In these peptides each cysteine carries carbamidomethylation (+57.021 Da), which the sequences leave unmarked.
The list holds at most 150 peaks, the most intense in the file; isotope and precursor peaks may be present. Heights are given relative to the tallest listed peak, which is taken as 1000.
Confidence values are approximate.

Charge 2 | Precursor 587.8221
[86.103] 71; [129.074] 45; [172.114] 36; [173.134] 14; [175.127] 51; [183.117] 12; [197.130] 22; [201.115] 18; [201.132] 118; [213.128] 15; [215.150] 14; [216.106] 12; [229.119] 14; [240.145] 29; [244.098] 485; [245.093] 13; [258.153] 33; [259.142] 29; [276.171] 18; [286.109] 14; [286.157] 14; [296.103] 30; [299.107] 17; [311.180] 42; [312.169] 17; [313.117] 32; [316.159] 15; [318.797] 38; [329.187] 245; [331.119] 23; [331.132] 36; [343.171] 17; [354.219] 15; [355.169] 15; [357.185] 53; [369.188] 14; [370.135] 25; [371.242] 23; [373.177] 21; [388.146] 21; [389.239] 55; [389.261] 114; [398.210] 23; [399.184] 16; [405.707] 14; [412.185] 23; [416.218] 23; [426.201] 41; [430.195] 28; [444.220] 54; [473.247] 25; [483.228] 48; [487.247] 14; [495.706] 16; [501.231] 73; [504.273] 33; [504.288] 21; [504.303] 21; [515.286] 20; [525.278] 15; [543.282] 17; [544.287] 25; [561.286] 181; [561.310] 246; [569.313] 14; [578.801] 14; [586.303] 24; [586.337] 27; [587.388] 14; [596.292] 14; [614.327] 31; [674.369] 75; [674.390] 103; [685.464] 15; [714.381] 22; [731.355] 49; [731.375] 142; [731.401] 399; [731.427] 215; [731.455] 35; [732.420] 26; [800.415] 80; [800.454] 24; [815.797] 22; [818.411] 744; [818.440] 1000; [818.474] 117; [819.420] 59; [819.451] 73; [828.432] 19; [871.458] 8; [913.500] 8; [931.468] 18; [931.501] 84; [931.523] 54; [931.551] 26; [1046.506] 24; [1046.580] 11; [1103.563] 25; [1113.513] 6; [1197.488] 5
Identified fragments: 175.127 is y1+, 276.171 is y2+, 389.261 is y3+, 504.273 is y4+, 561.310 is y5+, 674.390 is y6+, 731.401 is y7+, 818.440 is y8+, 931.523 is y9+, 1046.580 is y10+, 1103.563 is y11+, 244.098 is b3+, 357.185 is b4+, 444.220 is b5+, 501.231 is b6+, 614.327 is b7+, 258.153 is y2-H2O+, 259.142 is y2-NH3+, 371.242 is y3-H2O+, 487.247 is y4-NH3+, 543.282 is y5-H2O+, 544.287 is y5-NH3+, 329.187 is y6-NH3++, 714.381 is y7-NH3+, 800.415 is y8-H2O+, 913.500 is y9-H2O+, 515.286 is y10-NH3++, 426.201 is b5-H2O+, 483.228 is b6-H2O+, 596.292 is b7-H2O+, 216.106 is a3+, 416.218 is a5+, 473.247 is a6+, 586.337 is a7+, 578.801 is parent-H2O++, 229.119 is int. DI, 316.159 is int. DIS, 343.171 is int. GIGD, 373.177 is int. GDIS, 819.451 is y8+ M+1
Hits:
#1 AGDISGIGDITR - 0.99
PTMs: none | Molecular formula: C48H83N15O19 | Calculated mass: 1173.5990 Da | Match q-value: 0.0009 | Order not shown by the fragments: none

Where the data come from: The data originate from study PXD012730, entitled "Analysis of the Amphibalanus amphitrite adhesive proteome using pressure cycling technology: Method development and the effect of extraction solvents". The sample derives from Amphibalanus amphitrite. Recorded for this sample: material: adhesive (gummy glue). Cleavage enzyme: trypsin. Instrument of acquisition: TripleTOF 5600.